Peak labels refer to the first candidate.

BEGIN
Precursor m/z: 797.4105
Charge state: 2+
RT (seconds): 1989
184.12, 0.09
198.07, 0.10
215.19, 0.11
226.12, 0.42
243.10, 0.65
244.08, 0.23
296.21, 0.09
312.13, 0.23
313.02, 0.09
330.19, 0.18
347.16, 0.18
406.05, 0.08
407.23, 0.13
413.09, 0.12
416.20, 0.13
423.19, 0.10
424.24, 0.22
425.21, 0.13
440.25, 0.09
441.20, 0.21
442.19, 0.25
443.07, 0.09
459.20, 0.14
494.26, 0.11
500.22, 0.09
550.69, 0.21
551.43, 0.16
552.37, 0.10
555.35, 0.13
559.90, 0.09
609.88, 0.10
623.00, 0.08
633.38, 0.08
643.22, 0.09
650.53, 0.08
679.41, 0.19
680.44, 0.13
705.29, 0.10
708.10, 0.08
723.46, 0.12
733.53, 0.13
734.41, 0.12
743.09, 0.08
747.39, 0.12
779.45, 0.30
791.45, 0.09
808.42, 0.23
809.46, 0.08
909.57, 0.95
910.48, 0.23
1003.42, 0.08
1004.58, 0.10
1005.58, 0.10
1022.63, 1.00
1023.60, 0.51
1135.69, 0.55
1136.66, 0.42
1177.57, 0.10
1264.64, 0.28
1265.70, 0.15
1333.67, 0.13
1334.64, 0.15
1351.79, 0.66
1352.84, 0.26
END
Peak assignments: {"y3 +TVK": 347.16, "y4 +F": 494.26, "y5 +G": 551.43, "y6 +Q": 679.41, "y7 +E": 808.42, "y8 +T": 909.57, "y9 +L": 1022.63, "y10 +I": 1135.69, "y11 +E": 1264.64, "y12 +S": 1351.79, "b2 +NQ": 243.10, "b3 +S": 330.19, "b4 +E": 459.20, "y7-17": 791.45, "y9-18": 1004.58, "y9-17": 1005.58, "b2-17": 226.12, "b3-18": 312.13, "b4-18": 441.20, "b4-17": 442.19, "b5-17": 555.35, "a2": 215.19, "b4-17 isotope": 443.07, "y7 isotope": 809.46, "y8 isotope": 910.48, "y9 isotope": 1023.60, "y10 isotope": 1136.66, "y11 isotope": 1265.70, "y12 isotope": 1352.84}
Peptide: NQSEILTEQGFTVK, probability 99%
Calculated mass: 1592.8046 Da
Precursor mass error: +1.2 ppm
Intensity explained: 67%
Order taken from the database: N1-Q2, T12-K14

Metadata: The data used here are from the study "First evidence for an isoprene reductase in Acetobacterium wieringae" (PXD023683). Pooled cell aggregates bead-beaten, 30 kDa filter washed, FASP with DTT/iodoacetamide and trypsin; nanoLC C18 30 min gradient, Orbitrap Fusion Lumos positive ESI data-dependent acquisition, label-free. Sample details: organism: enrichment culture (Acetobacterium wieringae and Comamonas sp.); material: cells; medium: H2/bicarbonate minimal medium; treatment: isoprene; time: 10 days. Digested with trypsin. The fragmentation method was HCD, and the measurements were made on Orbitrap Fusion Lumos. The fragment scans are low resolution (about ±0.5 m/z).